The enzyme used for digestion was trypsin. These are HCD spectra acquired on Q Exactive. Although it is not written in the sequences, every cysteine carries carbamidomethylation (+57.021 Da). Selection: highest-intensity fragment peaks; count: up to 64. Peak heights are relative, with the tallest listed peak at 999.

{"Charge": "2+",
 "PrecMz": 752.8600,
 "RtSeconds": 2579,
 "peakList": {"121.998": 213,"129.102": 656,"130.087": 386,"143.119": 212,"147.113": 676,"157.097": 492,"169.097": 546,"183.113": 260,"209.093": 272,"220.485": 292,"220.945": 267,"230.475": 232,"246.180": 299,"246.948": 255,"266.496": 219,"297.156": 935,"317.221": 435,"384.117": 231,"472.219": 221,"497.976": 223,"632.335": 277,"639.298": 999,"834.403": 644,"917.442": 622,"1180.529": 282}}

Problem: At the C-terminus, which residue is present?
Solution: Lysine, K.

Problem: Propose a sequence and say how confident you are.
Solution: VGAPAQM(+15.99)MAADEAVK - 98%

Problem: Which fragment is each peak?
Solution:
147.113,y1 +K
246.180,y2 +V
317.221,y3 +A
632.335,y6 +ADE
834.403,y8 +MA
1180.529,y11 +AQM(+15.99)
639.298,y12^2+ +P
157.097,b2 +VG
130.087,y1-NH3
917.442,y9-CH4SO
129.102,a2
169.097,int AP
297.156,int PAQ

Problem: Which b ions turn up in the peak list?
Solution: b2.

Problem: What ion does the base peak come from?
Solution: The ion y12^2+ accounts for m/z 639.298: the last 12 residues (PAQMMAADEAVK), charge 2+.

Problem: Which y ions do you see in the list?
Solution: y1, y2, y3, y6, y8, y11 and y12.